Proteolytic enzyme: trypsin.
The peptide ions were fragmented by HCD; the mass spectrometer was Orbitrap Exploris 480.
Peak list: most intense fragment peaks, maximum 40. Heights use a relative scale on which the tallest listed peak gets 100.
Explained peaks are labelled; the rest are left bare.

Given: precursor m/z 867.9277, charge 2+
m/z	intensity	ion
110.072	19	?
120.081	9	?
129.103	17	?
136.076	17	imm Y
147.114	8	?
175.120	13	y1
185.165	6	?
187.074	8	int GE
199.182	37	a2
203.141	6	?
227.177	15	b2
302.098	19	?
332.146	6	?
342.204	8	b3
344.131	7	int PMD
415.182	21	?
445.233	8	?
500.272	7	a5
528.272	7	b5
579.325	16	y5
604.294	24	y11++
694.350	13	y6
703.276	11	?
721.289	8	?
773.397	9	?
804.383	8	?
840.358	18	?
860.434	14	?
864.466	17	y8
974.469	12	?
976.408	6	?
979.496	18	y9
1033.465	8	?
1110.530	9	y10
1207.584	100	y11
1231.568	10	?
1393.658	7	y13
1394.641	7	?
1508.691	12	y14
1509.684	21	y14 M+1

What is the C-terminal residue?
Arginine (R).

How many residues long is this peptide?
16 amino acid residues.

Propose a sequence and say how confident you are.
IIDGEPMDGIDAYVAR, 99%

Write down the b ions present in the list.
b2, b3 and b5.

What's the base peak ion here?
The ion observed at m/z 1207.584 is y11. It represents the last 11 residues (PMDGIDAYVAR), charge 1+.

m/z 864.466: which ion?
m/z 864.466 is y8: the last 8 residues (GIDAYVAR), charge 1+.